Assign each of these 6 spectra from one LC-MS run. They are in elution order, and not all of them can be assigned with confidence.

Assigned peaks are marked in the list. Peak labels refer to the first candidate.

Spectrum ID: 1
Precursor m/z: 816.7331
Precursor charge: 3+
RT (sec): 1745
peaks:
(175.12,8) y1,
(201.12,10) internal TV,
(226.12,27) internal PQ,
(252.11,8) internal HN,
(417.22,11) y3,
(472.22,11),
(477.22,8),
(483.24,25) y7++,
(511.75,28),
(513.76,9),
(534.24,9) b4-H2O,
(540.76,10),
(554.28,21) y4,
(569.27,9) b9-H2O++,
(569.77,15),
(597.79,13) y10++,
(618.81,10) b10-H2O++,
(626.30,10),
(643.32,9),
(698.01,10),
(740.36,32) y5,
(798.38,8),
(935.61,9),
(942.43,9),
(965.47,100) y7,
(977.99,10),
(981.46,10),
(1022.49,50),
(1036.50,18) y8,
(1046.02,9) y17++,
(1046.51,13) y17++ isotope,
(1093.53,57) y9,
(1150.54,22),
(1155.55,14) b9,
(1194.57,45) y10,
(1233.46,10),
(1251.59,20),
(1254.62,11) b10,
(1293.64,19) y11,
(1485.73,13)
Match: NDKH[Carbamidomethyl]NFQLTVTGAPQWHNQR 0.60 or NDK[Carbamidomethyl]HNFQLTVTGAPQWHNQR 0.05
The peaks do not settle the modification site.

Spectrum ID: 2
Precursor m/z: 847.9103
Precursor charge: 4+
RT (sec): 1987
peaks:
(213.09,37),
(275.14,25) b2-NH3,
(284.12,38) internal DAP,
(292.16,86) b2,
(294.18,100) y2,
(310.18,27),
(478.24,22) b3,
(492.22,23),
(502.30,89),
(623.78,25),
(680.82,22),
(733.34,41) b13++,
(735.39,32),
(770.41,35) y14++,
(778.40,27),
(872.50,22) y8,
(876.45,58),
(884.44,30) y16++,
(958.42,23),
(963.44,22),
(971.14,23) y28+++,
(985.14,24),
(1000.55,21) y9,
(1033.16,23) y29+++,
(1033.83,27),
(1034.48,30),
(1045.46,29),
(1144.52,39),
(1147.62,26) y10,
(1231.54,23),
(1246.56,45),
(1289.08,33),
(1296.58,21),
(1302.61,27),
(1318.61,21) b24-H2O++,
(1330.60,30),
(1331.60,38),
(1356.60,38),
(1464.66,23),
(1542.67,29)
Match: YKWSVSGDREDAAGVP[Oxidation]DAPSHFQHTAGLVFK 0.10 or YKWSVSGDREDAAGVPDAPSH[Oxidation]FQHTAGLVFK 0.10 or YKWSVSGDREDAAGVPDAP[Oxidation]SHFQHTAGLVFK 0.10
The peaks do not settle the modification site.

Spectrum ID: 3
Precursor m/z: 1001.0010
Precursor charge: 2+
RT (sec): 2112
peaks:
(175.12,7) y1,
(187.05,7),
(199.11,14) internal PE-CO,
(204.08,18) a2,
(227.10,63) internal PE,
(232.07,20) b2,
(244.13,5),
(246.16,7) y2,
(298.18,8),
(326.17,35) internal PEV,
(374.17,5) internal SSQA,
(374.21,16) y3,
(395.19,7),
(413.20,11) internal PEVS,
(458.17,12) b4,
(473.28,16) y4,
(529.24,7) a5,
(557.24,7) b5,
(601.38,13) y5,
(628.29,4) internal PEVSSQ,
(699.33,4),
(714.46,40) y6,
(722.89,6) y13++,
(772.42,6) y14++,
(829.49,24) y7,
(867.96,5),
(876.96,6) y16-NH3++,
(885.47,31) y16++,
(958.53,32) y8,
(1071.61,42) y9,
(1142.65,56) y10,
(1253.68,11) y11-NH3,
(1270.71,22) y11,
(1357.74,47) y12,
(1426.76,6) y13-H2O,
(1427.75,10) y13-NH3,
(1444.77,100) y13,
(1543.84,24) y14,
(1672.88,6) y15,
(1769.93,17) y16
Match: GC[Propionamide]PEVSSQALEDLKVQAR 0.75

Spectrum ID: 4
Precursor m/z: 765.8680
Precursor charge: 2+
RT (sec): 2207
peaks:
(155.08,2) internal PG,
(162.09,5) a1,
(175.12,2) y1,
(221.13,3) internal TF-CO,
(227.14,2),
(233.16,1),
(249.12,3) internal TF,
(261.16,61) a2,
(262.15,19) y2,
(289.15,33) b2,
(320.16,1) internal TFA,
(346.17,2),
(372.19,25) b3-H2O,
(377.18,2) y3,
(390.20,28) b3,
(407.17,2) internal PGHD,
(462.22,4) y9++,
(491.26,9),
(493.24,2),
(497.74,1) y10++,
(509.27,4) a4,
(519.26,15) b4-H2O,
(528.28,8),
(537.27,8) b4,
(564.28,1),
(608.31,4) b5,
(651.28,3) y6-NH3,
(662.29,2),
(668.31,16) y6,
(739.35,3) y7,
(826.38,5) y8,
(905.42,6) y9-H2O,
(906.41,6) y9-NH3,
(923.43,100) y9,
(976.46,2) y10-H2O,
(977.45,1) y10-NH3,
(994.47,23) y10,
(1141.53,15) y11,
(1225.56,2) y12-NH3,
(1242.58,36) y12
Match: [Delta:H(2)C(2)]-YVTFAPSAPGHDSR 0.85
Species: Flavobacterium johnsoniae

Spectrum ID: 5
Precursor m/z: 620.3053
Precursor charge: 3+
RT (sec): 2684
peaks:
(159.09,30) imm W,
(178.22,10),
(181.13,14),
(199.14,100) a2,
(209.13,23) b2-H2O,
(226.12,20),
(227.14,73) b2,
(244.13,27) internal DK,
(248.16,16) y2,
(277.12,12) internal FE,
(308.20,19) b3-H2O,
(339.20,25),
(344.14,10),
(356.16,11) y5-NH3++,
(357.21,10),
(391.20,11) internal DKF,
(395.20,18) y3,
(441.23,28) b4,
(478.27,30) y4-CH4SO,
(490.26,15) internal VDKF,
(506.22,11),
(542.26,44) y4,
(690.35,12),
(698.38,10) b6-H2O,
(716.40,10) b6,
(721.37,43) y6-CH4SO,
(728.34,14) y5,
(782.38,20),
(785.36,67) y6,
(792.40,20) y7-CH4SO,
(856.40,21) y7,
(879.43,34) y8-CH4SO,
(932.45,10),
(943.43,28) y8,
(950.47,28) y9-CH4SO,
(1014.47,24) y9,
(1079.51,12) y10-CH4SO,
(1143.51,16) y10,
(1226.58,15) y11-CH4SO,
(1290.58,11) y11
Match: [Delta:H(2)C(2)]-VTVDKFEASAGWFM[Oxidation]TK 0.90
Species: Flavobacterium johnsoniae

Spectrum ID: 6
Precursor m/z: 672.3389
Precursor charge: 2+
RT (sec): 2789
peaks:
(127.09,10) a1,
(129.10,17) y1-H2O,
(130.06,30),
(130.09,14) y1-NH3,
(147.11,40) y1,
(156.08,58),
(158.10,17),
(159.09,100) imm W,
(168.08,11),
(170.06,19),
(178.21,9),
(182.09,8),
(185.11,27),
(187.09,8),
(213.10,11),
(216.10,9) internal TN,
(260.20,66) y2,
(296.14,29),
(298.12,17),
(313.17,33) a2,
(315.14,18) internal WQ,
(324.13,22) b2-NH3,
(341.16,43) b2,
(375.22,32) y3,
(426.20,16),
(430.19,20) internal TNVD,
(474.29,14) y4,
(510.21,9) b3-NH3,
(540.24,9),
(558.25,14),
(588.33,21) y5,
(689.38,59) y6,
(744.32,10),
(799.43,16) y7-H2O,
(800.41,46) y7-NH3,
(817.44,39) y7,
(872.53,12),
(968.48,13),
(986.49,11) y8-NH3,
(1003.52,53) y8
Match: [Delta:H(2)C(2)]-QWWQTNVDIK 0.75

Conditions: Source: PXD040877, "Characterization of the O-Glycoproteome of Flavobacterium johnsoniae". The sample comes from Flavobacterium johnsoniae UW101. Cells fractionated into membrane, soluble and culture fluid; SDS-PAGE, 12 gel bands excised, in-gel trypsin digestion; label-free LC-MS/MS on Orbitrap Fusion Lumos. Sample details: strain: UW101; extract: SDS-PAGE gel bands, trypsin digest. The proteins were cleaved with trypsin. Measurements were performed with Orbitrap Fusion Lumos as the instrument.